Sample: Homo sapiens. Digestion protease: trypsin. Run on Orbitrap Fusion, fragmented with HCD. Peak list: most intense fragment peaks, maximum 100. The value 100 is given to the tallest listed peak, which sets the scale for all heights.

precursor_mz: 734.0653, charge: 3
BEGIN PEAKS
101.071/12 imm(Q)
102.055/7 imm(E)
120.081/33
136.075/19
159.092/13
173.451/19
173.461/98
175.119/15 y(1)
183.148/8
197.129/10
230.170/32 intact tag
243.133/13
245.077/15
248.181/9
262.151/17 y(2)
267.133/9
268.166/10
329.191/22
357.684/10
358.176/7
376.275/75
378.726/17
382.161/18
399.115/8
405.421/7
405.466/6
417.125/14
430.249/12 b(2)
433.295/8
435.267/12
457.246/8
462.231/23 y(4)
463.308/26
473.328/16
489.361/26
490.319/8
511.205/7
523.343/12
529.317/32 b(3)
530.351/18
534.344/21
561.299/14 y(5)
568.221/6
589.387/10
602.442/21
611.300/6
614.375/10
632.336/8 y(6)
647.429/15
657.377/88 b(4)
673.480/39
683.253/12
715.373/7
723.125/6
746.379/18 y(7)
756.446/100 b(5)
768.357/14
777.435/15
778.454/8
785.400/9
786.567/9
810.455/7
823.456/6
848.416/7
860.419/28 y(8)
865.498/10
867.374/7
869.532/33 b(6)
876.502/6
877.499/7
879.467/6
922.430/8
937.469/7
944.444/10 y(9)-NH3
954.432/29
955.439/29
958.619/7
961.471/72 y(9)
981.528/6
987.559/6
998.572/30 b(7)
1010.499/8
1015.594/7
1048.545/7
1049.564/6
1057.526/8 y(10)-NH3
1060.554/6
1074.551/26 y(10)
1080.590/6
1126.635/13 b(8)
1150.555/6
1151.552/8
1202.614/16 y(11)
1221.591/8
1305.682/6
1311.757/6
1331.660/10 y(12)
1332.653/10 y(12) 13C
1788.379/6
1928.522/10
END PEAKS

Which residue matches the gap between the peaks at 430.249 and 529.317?
The spacing of 99.068 matches valine (V), whose residue mass is 99.068.

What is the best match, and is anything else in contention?
[+229.1629]-EAVQVLEQLTNNAVAESR (prob. 0.99)